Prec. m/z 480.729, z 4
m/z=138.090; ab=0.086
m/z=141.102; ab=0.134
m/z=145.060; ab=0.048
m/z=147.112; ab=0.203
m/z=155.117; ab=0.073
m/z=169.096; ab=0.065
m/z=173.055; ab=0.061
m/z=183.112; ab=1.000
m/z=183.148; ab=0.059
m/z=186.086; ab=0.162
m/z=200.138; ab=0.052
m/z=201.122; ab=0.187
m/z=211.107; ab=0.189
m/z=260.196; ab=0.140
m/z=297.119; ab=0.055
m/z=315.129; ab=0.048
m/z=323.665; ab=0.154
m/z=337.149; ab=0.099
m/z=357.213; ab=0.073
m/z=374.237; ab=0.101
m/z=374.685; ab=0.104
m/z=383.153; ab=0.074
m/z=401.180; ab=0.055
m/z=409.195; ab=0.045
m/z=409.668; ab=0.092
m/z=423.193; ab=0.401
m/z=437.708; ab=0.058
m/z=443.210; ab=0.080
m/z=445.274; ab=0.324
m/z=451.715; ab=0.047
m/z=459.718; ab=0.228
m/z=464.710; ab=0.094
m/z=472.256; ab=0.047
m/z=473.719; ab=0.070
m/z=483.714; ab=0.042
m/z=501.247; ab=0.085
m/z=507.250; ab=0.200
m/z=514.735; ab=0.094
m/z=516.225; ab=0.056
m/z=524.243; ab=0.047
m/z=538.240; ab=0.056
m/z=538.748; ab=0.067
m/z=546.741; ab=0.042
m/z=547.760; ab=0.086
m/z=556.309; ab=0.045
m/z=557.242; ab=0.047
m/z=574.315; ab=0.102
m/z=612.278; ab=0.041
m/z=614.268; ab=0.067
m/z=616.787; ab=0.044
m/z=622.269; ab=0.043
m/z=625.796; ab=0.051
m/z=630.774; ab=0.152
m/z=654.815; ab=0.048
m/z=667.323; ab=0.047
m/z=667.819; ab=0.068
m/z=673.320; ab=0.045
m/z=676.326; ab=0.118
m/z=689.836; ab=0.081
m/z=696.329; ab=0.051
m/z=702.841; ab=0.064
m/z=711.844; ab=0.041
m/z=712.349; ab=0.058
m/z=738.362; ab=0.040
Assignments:
- y1, 147.112
- y2, 260.196
- y3, 374.237
- y4, 445.274
- y10++, 547.760
- y13++, 676.326
- y14++, 711.844
- y3-NH3, 357.213
- y10-H2O++, 538.748
- y13-H2O++, 667.323
- y13-NH3++, 667.819
- y14-H2O++, 702.841
- b2-H2O, 211.107
- b4-H2O, 383.153
- a2, 201.122
- y14++ iso1, 712.349
First choice: EVGDPATGVPIGNTEANLK plus a calcium ion in place of two protons (+37.947 Da), site not determined
Match confidence: fairly confident
Other contenders: none
Protein: Rubrerythrin (rbr, A0A0K2GJA4)
Position in protein: 67-85

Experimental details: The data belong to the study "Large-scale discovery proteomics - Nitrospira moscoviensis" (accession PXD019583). Organism of origin: Nitrospira moscoviensis. Recorded for this sample: run type: fraction series; strain: M-1; genome: NZ_CP011801.1; material: cells; medium: NOB mineral salts medium with nitrite; setting: membrane bioreactor, steady state; extract: soluble protein fraction, high pH reversed-phase fractionated; fraction: high pH fraction 2. The enzyme used for digestion was trypsin. Acquisition was done on Q Exactive.